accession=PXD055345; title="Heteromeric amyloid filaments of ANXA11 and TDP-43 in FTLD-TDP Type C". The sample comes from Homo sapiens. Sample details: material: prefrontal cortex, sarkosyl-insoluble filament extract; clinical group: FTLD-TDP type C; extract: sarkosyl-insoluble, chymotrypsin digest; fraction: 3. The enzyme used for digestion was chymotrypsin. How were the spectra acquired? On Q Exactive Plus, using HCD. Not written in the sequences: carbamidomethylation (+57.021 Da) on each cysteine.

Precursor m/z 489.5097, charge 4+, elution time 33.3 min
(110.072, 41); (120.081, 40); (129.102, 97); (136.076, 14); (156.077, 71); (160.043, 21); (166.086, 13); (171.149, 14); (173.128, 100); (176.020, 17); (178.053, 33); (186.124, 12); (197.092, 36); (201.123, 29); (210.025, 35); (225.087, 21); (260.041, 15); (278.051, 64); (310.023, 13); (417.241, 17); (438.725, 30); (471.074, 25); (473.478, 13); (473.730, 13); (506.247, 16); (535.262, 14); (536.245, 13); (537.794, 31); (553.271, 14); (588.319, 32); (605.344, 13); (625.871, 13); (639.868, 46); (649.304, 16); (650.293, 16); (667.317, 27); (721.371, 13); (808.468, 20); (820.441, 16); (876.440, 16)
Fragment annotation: 156.08 [y1 +H], 506.25 [y4 +HNV], 876.44 [y8], 438.73 [y8(2+)], 537.79 [y10(2+) +VV], 588.32 [y11(2+) +T], 553.27 [b5], 667.32 [b6 +N], 535.26 [b5-18], 536.25 [b5-17], 649.30 [b6-18], 650.29 [b6-17], 110.07 [immonium H]
Matches: {"QPVNNNLTVVGNAKHNVH": 0.90}
Calculated monoisotopic mass: 1954.0133 Da | Precursor mass error: -1.8 ppm | Intensity explained: 31% | Bond coverage: 7 of 17 | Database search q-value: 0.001 | Protein: WD repeat-containing protein 13 (WDR13, Q9H1Z4) | Position in protein: 269-286 | Taxon: Homo sapiens | Neutral mass: 1954.010 Da | Order not shown by the fragments: Q1-N5, G11-K14, H15-V17